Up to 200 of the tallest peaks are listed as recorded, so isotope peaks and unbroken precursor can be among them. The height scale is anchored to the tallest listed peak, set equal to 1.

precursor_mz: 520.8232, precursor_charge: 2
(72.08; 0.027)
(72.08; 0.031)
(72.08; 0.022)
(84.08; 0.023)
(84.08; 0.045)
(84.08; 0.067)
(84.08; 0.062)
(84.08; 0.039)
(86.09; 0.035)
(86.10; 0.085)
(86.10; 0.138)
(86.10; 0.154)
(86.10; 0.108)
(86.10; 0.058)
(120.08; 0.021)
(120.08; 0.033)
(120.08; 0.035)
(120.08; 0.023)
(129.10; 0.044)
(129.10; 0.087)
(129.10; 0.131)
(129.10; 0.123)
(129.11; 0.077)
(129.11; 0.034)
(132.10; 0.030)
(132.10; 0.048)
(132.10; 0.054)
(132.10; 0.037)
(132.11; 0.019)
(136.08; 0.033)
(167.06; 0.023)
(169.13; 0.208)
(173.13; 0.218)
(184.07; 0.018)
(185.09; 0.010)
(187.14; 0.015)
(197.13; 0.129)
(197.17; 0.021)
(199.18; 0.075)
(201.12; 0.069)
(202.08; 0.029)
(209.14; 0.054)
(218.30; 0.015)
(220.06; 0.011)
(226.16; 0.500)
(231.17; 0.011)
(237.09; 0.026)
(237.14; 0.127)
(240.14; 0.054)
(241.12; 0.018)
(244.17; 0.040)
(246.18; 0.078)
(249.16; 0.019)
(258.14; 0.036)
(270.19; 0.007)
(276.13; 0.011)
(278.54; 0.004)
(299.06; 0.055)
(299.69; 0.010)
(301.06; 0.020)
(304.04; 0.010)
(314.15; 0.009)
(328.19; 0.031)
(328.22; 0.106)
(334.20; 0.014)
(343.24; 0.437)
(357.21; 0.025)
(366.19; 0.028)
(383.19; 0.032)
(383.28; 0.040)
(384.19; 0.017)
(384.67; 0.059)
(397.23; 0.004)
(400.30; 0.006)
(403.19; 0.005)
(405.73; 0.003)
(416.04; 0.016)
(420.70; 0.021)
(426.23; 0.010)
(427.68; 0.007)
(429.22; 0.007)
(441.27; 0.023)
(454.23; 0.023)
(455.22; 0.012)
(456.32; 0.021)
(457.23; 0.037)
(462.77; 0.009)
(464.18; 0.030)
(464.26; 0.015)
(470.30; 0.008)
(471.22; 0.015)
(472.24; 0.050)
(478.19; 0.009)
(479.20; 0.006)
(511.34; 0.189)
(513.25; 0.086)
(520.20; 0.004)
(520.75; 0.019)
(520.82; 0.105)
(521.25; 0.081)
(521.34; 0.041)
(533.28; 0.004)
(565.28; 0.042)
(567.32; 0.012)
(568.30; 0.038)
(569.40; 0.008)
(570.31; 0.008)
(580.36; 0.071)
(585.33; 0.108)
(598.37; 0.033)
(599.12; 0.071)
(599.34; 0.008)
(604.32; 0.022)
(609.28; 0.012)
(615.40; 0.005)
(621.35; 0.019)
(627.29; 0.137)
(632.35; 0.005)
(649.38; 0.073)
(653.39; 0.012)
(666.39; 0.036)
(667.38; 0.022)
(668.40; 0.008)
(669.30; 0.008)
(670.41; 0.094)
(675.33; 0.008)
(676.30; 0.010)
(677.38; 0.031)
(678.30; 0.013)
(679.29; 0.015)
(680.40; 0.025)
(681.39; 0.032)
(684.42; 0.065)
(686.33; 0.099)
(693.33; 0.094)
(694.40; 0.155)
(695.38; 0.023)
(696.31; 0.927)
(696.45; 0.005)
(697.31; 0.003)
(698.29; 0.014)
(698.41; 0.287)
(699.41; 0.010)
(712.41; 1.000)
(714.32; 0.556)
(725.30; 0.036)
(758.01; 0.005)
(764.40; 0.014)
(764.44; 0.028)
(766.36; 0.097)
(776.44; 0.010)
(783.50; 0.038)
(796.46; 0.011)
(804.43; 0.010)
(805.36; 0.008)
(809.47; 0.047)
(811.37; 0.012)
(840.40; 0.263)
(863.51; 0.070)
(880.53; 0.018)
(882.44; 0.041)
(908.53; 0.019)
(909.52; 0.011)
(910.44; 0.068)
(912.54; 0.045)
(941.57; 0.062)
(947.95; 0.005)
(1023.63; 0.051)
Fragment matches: y2 +KV = 246.18, y3 +P = 343.24, y4 +I = 456.32, y5 +L = 569.40, y7 +VD = 783.50, y8 +E = 912.54, b2 +KE = 258.14, b3 +V = 357.21, b4 +D = 472.24, b5 +L = 585.33, b6 +I = 698.41, b2-18 = 240.14, b2-17 = 241.12, b4-18 = 454.23, b4-17 = 455.22, b5-18 = 567.32, b5-17 = 568.30, b6-18 = 680.40, b6-17 = 681.39, a6 = 670.41, precursor^2 = 520.82, imm(V) = 72.08, imm(K-17) = 84.08, imm(L/I) = 86.10, b6 isotope = 699.41
Suggested sequence: KEVDLIPKV
Probability correct: 99%
Modified residues: none
Molecular formula: C48H85N11O14
Calculated monoisotopic mass: 1039.6277 Da
Error: +3.9 ppm
Explained intensity: 17%
Backbone bonds with an ion: 7 of 8
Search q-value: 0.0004
Residues the ladder does not order: K8-V9

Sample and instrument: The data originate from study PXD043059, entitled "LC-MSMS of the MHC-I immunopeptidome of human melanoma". Sampled organism(s): Homo sapiens. The sample: extract: MHC class I immunoprecipitated peptides. There was no protease digestion in this experiment. MS instrument: orbitrap.